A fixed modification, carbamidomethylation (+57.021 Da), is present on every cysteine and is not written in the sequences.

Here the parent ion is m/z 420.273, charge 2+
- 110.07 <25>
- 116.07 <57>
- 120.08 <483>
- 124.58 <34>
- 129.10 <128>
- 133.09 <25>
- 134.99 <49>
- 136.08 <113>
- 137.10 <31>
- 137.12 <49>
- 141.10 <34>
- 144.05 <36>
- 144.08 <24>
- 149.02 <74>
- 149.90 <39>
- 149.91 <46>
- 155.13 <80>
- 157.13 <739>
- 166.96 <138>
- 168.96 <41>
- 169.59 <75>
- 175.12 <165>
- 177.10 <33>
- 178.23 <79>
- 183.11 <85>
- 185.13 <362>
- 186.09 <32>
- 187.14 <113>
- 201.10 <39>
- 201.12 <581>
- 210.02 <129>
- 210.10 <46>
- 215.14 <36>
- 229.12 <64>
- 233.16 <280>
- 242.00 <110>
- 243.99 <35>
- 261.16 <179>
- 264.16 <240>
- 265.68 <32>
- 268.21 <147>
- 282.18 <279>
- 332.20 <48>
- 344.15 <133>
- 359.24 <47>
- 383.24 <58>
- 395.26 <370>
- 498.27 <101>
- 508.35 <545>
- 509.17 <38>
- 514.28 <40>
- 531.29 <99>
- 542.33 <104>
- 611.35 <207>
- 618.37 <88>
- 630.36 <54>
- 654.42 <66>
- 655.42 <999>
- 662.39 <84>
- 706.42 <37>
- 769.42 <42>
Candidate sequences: {"ALFLIPR(+10)": 0.95}
Formula: C35[13C]6H68N6[15N]4O8
Theoretical neutral mass: 838.5304 Da
Explained intensity: 50%
Residues whose order the peaks leave open: A1-L2
Annotation:
- 110.07 <25> none
- 116.07 <57> none
- 120.08 <483> Imm-F
- 124.58 <34> none
- 129.10 <128> none
- 133.09 <25> none
- 134.99 <49> none
- 136.08 <113> none
- 137.10 <31> none
- 137.12 <49> none
- 141.10 <34> none
- 144.05 <36> none
- 144.08 <24> none
- 149.02 <74> none
- 149.90 <39> none
- 149.91 <46> none
- 155.13 <80> none
- 157.13 <739> a2
- 166.96 <138> none
- 168.96 <41> none
- 169.59 <75> none
- 175.12 <165> none
- 177.10 <33> none
- 178.23 <79> none
- 183.11 <85> none
- 185.13 <362> b2
- 186.09 <32> none
- 187.14 <113> none
- 201.10 <39> none
- 201.12 <581> none
- 210.02 <129> none
- 210.10 <46> none
- 215.14 <36> none
- 229.12 <64> none
- 233.16 <280> int(LF-CO)
- 242.00 <110> none
- 243.99 <35> none
- 261.16 <179> int(LF)
- 264.16 <240> none
- 265.68 <32> none
- 268.21 <147> none
- 282.18 <279> y2
- 332.20 <48> b3
- 344.15 <133> none
- 359.24 <47> none
- 383.24 <58> none
- 395.26 <370> y3
- 498.27 <101> none
- 508.35 <545> y4
- 509.17 <38> none
- 514.28 <40> none
- 531.29 <99> none
- 542.33 <104> none
- 611.35 <207> none
- 618.37 <88> none
- 630.36 <54> none
- 654.42 <66> none
- 655.42 <999> b6
- 662.39 <84> none
- 706.42 <37> none
- 769.42 <42> none

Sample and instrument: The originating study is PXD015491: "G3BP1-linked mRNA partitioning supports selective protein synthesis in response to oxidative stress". The sample was sourced from Homo sapiens. Experimental condition: strain: PC-3; material: cells; extract: streptavidin pull-down of APEX-biotinylated proteins; silac mix: light empty-vector APEX control and heavy APEX-G3BP1. Digestion: trypsin. Acquisition: HCD on Orbitrap Fusion Lumos.